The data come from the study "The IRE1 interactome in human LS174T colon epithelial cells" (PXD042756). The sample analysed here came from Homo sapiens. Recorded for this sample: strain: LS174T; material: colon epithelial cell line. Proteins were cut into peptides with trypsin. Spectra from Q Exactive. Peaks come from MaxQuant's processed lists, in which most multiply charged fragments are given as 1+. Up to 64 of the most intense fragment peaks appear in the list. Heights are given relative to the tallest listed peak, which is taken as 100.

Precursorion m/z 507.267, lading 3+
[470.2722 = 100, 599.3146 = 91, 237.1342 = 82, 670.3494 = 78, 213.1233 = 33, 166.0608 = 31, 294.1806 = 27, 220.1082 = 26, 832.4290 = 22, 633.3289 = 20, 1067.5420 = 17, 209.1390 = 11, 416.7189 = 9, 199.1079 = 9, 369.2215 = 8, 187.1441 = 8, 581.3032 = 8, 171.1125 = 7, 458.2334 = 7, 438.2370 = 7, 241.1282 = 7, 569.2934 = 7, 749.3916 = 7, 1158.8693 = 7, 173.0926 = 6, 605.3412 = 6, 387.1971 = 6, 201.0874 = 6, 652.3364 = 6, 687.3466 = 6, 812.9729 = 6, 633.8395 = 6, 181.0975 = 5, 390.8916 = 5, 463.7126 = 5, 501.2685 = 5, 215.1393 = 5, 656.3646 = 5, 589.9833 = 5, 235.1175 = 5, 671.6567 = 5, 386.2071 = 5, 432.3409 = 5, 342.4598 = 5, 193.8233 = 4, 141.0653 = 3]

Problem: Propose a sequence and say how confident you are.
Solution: VHPTLGSGTAETRPP, probability 99%

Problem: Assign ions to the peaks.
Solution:
213.12 y2 +PP
369.22 y3 +R
470.27 y4 +T
599.31 y5 +E
670.35 y6 +A
386.21 y7++ +T
458.23 y9++ +SG
237.13 b2 +VH
605.34 b6
749.39 b8 +SG
581.30 y5-H2O
652.34 y6-H2O
1067.54 y11-H2O
633.33 y13-H2O++
832.43 b9-H2O
416.72 b9-H2O++
209.14 a2
501.27 precursor-H2O+++
171.11 int(LG)
173.09 int(TA)
181.10 int(PT-H2O)
187.14 int(TL-CO)
199.11 int(PT)
201.09 int(AE)
215.14 int(TL)
235.12 int(HP)
387.20 int(ETR)

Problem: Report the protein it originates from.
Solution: Serine/threonine-protein kinase/endoribonuclease IRE2 (ERN2, Q76MJ5), residues 376 to 390.